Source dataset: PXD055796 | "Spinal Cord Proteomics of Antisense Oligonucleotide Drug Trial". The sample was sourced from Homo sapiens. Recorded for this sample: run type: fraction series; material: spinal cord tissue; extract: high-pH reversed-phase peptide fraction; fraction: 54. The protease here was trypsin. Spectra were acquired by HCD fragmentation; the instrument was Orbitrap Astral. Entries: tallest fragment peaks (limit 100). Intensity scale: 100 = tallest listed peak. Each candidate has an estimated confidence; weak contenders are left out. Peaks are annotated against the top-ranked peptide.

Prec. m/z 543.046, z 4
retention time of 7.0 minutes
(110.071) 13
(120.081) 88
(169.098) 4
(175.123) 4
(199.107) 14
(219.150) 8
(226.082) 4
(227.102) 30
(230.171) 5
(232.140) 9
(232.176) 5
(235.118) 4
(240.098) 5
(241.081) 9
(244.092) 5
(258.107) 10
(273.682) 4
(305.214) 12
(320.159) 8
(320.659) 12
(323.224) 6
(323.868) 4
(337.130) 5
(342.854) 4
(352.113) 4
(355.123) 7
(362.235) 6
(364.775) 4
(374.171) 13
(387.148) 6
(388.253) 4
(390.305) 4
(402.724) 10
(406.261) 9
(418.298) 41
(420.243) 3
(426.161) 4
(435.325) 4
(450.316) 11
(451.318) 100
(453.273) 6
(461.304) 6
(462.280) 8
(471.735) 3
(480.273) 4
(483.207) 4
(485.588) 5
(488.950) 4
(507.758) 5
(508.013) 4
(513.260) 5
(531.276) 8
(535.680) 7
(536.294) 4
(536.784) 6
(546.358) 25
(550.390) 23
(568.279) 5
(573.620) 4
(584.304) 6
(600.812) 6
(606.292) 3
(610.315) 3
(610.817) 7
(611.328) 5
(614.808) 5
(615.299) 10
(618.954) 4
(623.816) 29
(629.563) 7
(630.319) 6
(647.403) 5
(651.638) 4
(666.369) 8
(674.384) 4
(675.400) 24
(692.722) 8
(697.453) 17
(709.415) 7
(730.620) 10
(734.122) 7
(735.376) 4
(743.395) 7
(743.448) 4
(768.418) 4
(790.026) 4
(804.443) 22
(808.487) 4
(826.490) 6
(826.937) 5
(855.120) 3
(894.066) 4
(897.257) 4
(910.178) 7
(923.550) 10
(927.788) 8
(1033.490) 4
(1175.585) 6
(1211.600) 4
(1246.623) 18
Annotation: 451.318 y1 +K[+304.2071], 550.390 y2 +V, 697.453 y3 +F, 923.550 y5 +PE, 462.280 y5++, 418.298 b1 +[+304.2071]-L, 546.358 b2 +Q, 675.400 b3 +E, 804.443 b4 +E, 1175.585 b7 +QEN, 1246.623 b8 +A, 808.487 y4-H2O, 453.273 y5-H2O++, 390.305 a1, 647.403 a3, 169.098 int(AP), 199.107 int(PE-CO), 226.082 int(EN-H2O), 227.102 int(PE), 240.098 int(QE-H2O), 244.092 int(EN), 258.107 int(QE), 374.171 int(PEF), 387.148 int(QEE), 120.081 immonium F, 305.214 whole tag
ID: [+304.2071]-LQEEQENAPEFVK[+304.2071] (99%)
Chemical formula: C84[13C]14H155N19[15N]4O31 | Calculated mass: 2168.1610 Da | Matched intensity: 53% | Cleavages seen: 9 of 12 | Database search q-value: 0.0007 | Protein match: Protein FAM107B (FAM107B, Q9H098) | Position in protein: 101-113 | Species: Homo sapiens | Measured neutral mass: 2168.155 Da | Residues whose order the peaks leave open: Q5-N7, P9-E10